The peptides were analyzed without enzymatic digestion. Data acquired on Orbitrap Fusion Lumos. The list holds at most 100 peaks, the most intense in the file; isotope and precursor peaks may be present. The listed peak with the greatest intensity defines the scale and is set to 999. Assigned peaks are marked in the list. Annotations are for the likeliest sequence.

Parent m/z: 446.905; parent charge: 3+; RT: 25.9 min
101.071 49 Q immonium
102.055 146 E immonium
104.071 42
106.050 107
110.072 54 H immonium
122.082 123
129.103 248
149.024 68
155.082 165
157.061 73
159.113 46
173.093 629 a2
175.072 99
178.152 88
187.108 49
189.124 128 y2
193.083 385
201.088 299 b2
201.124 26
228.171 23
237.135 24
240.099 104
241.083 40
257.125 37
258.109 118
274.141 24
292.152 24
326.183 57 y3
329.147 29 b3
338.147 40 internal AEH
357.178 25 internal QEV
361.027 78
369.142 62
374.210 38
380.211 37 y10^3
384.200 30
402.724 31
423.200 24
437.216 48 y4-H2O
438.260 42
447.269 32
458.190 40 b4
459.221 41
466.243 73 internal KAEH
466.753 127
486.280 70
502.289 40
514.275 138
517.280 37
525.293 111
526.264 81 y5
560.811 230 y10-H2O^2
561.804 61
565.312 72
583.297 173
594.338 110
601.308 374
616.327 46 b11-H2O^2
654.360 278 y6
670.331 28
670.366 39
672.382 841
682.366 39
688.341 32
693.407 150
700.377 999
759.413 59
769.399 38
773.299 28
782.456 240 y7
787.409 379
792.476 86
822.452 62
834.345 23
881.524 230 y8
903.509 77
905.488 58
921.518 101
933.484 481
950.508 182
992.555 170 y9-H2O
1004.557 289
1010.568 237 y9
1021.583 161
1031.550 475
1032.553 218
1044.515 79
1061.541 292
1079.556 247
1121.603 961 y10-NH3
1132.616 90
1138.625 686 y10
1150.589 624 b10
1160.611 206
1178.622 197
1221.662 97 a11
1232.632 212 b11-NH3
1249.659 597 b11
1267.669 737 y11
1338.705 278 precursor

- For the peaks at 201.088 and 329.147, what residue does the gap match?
  Observed 128.059, residue mass 128.059, matched to glutamine (Q).

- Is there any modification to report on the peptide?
  No reportable modification.

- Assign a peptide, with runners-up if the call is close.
  #1 AEQEVKKAEHVA [confident]